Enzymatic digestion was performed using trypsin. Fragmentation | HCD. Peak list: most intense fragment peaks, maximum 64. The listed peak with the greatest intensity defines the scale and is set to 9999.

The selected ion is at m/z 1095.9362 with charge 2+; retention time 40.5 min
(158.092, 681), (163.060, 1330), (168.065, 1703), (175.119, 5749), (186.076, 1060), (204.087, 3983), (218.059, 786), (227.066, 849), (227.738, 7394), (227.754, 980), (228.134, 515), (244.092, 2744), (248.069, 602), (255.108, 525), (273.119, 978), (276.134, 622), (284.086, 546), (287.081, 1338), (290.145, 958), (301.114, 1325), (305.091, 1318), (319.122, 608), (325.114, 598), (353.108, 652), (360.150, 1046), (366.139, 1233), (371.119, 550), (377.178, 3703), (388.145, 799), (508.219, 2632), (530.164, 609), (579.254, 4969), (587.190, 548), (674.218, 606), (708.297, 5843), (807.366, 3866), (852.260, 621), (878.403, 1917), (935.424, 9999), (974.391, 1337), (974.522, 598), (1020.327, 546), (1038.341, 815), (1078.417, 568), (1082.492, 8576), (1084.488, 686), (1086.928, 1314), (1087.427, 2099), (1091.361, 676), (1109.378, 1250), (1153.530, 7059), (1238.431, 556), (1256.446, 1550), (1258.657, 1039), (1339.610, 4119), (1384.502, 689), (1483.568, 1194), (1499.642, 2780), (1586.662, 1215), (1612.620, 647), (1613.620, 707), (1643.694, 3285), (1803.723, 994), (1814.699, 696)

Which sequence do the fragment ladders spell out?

The 2+ precursor at m/z 1095.9362 corresponds to a neutral mass of 2189.858 Da.

From the C-terminus, the y series, with water plus one proton (19.018) as its origin:
y1 175.119: +156.101 = R
y2 290.145: +115.026 = D
y3 377.178: +87.033 = S
y4 508.219: +131.041 = M
y5 579.254: +71.035 = A
y6 708.297: +129.043 = E
y7 807.366: +99.069 = V
y8 878.403: +71.037 = A
y9 935.424: +57.021 = G
y10 1082.492: +147.068 = F
y11 1153.530: +71.038 = A
y12 1339.610: +186.080 = W
y13 1499.642: +160.032 = C(+57.02)
y14 1586.662: +87.020 = S
y15 1643.694: +57.032 = G
y16 1803.723: +160.029 = C(+57.02)
Whole peptide (MH+) minus the last y ion: 387.14 = unidentified residues

b ions read from the N-terminal end; the starting point is a proton (1.007):
b2 244.092: +243.085 = a gap (could be D + Q, or E + N, or G + W, in either order)
b3 301.114: +57.022 = G
b4 388.145: +87.031 = S
b ion 852.260: +464.115 = unidentified residues
b ion 1038.341: +186.081 = W
b ion 1109.378: +71.037 = A
b ion 1256.446: +147.068 = F
b ion 1384.502: +128.056 = a gap (could be Q, or A + G, in either order)
b ion 1483.568: +99.066 = V
b ion 1612.620: +129.052 = E
b ion 1814.699: +202.079 = a gap (could be A + M, or T + T, in either order)
Delta (MH+ - H2O - last b): 358.16 = unidentified residues

From these steps alone: [gap 243.085]GSC[Carbamidomethyl]GSC[Carbamidomethyl]WAFGAVEAMSDR.

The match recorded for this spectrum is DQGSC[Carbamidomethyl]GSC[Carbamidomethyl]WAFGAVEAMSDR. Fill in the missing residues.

- DQ: calculated 243.086, observed 243.085
The peptide's calculated mass is 2189.856 Da.

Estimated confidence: 0.99
Annotated peaks:
158.092 y1-NH3
175.119 y1
218.059 internal-C[Carbamidomethyl]G
227.066 b2-NH3
228.134 internal-GAV
244.092 b2
248.069 internal-SC[Carbamidomethyl]
273.119 a3
276.134 internal-AFG
284.086 b3-NH3
287.081 internal-GSC[Carbamidomethyl]-H2O
290.145 y2
301.114 b3
305.091 internal-GSC[Carbamidomethyl]
360.150 y3-NH3
371.119 b4-NH3
377.178 y3
388.145 b4
508.219 y4
530.164 b5-H2O
579.254 y5
587.190 b6-H2O
674.218 b7-H2O
708.297 y6
807.366 y7
852.260 b8
878.403 y8
935.424 y9
974.391 y18 2+
1020.327 b9-H2O
1038.341 b9
1082.492 y10
1086.928 prec-H2O 2+
1087.427 prec-NH3 2+
1091.361 b10-H2O
1109.378 b10
1153.530 y11
1238.431 b11-H2O
1256.446 b11
1339.610 y12
1384.502 b13
1483.568 b14
1499.642 y13
1586.662 y14
1612.620 b15
1613.620 b15 M+1
1643.694 y15
1803.723 y16
1814.699 b17